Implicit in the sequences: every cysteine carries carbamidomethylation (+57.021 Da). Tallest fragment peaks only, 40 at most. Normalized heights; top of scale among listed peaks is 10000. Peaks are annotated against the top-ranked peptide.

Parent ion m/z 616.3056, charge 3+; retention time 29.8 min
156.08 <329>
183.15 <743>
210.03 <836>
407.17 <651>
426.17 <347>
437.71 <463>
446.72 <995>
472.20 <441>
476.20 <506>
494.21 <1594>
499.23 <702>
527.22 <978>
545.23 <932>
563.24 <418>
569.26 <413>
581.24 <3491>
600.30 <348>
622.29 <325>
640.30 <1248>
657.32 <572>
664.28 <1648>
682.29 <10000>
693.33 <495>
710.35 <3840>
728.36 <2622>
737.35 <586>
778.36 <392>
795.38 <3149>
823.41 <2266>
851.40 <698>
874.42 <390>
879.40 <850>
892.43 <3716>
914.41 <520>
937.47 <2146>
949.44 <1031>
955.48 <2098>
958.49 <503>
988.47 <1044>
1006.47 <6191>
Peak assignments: 156.08 y1 | 407.17 y4 | 494.21 y5 | 581.24 y6 | 682.29 y7 | 795.38 y8 | 892.43 y9 | 446.72 y9^2 | 949.44 y10 | 1006.47 y11 | 657.32 b6 | 728.36 b7 | 955.48 b10 | 476.20 y5-H2O | 563.24 y6-H2O | 664.28 y7-H2O | 874.42 y9-H2O | 437.71 y9-H2O^2 | 988.47 y11-H2O | 851.40 y18-NH3^2 | 569.26 b5-NH3 | 640.30 b6-NH3 | 710.35 b7-H2O | 937.47 b10-H2O
Possible sequences:
#1 QKAEEAAIGGPITSSGGHH 99%
Elemental formula: C77H123N25O28
Mass error: -1.1 ppm
Share of listed intensity explained: 81%
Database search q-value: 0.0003
Taxon: Chlamydomonas reinhardtii

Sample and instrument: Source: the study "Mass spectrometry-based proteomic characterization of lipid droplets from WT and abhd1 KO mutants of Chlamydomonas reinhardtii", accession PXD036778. Taxonomy: Chlamydomonas reinhardtii. Sample conditions: material: isolated lipid droplets; treatment: nitrogen starvation; genotype: abhd1-1 knockout. The peptides result from digestion with trypsin. Instrument = Q Exactive HF.